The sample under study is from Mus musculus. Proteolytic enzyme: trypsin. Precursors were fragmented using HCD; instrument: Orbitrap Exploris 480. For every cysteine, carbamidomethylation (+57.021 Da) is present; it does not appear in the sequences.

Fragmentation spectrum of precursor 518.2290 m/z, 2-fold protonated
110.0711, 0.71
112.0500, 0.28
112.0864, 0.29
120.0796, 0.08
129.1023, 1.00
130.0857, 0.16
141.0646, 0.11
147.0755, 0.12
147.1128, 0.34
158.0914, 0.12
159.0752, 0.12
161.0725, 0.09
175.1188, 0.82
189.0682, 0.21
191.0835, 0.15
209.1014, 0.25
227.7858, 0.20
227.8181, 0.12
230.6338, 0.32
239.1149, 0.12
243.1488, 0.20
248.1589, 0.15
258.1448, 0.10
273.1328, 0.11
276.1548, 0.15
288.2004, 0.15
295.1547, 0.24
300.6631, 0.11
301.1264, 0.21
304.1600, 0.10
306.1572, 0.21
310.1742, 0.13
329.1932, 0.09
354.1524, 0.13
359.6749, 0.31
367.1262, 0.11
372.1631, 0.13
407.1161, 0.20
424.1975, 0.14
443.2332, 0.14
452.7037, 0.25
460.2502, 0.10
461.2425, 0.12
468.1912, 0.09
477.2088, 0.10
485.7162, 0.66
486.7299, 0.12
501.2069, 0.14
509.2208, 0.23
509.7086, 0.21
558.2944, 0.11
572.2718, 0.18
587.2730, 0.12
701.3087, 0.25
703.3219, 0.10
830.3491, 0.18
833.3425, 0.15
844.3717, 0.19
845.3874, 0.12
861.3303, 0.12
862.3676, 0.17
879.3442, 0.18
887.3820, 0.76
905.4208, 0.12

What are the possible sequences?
{"MGEEERER": 0.99}

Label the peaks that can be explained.
112.0864 [imm R-NH3], 158.0914 [y1-NH3], 161.0725 [a2], 175.1188 [y1], 189.0682 [b2], 295.1547 [y4²⁺], 304.1600 [y2], 359.6749 [y5²⁺], 424.1975 [y6²⁺], 443.2332 [y3-NH3], 452.7037 [y7²⁺], 509.2208 [parent-H2O²⁺], 509.7086 [parent-NH3²⁺], 572.2718 [y4-NH3], 701.3087 [y5-NH3], 830.3491 [y6-NH3], 833.3425 [a7], 861.3303 [b7], 887.3820 [y7-NH3]

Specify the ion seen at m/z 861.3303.
The peak at m/z 861.3303 is b7: the first 7 residues (MGEEERE), charge 1+.

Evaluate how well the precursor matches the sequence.
The calculated m/z is 518.2298, so the error is -1.6 ppm.